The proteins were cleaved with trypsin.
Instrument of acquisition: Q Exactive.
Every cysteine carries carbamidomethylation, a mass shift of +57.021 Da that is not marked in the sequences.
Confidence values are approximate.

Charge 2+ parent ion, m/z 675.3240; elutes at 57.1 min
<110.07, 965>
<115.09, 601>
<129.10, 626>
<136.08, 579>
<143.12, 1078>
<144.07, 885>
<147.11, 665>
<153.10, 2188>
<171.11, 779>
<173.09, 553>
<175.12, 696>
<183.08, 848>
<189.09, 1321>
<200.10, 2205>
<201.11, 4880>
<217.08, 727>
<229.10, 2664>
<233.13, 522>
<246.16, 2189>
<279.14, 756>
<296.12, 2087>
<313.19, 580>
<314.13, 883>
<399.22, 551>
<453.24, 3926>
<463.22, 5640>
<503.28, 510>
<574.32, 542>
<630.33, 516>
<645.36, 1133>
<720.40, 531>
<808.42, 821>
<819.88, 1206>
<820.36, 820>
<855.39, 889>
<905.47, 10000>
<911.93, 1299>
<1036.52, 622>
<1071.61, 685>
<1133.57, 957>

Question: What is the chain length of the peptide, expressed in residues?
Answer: Length: 12 residues.

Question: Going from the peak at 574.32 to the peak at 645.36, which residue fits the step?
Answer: The interval measures 71.04 and matches alanine (A), residue mass 71.04.

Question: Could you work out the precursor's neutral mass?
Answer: Neutral mass = 2 × (m/z − 1.00728) = 1348.633 Da.

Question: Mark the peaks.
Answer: 147.11 [y1 +K]; 503.28 [y4 +NLE]; 574.32 [y5 +A]; 645.36 [y6 +A]; 808.42 [y7 +Y]; 905.47 [y8 +P]; 453.24 [y8++]; 1036.52 [y9 +M]; 1133.57 [y10 +P]; 217.08 [b2 +DT]; 314.13 [b3 +P]; 129.10 [y1-H2O]; 296.12 [b3-H2O]; 189.09 [a2]; 201.11 [internal PM-CO]; 229.10 [internal PM]; 630.33 [internal PYAANL]; 136.08 [Y immonium]

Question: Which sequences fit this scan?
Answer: DTPMPYAANLEK (near certain)

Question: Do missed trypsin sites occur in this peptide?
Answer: Zero.

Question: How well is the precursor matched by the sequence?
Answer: Computed m/z 675.3239, giving +0.1 ppm error.